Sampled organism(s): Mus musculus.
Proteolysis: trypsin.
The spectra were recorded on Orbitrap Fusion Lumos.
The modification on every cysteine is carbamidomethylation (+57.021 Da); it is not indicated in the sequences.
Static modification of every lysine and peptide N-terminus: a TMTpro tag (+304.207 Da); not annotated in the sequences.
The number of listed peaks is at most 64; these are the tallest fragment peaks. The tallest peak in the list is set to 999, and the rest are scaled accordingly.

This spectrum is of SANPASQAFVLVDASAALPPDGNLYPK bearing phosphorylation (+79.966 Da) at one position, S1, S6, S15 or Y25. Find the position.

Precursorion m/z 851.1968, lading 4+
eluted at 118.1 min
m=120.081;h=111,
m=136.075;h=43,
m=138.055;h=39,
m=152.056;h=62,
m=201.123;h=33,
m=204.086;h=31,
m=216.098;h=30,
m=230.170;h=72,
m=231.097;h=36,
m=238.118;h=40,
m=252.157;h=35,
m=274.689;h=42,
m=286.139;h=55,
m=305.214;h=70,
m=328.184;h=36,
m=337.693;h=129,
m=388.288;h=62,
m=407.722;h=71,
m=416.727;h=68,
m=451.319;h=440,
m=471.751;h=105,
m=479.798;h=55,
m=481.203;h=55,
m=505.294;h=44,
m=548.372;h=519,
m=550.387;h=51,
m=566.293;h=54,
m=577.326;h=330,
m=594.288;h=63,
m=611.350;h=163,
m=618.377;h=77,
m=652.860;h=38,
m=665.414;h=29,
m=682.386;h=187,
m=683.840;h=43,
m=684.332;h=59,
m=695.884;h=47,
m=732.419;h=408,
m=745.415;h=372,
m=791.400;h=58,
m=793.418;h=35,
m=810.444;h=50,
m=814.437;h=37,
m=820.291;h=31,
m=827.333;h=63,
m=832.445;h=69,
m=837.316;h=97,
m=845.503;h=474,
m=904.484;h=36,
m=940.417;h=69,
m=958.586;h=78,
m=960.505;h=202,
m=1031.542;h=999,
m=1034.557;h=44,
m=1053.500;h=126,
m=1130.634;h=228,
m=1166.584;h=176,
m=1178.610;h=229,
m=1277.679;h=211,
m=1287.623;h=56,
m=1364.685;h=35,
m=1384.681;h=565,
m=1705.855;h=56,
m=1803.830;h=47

Placement on Y25 fits y3 at 791.400, y8 at 1287.623 and y9 at 1384.681; placement on S15 does not. b8 at 1031.542, b9 at 1178.610 and y9 at 1384.681 will fit Y25 but will not fit S6. The assignment to Y25 agrees with b5 at 745.415, b8 at 1031.542 and y9 at 1384.681, while the assignment to S1 does not. Position of the modification: Y25. Written out: SANPASQAFVLVDASAALPPDGNLY[Phospho]PK.

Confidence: 0.99
Labelled peaks: 120.081 = imm F | 136.075 = imm Y | 216.098 = int(SQ) | 274.689 = y2 2+ | 286.139 = int(VDA) | 305.214 = intact tag | 328.184 = int(LVD) | 451.319 = y1 | 481.203 = int(PPDGN) | 548.372 = y2 | 577.326 = b3 | 594.288 = int(PPDGNL) | 683.840 = y9-H2O 2+ | 684.332 = y9-NH3 2+ | 745.415 = b5 | 791.400 = y3 | 814.437 = b6-H2O | 832.445 = b6 | 904.484 = y4 | 960.505 = b7 | 1031.542 = b8 | 1178.610 = b9 | 1277.679 = b10 | 1287.623 = y8 | 1364.685 = y23 2+ | 1384.681 = y9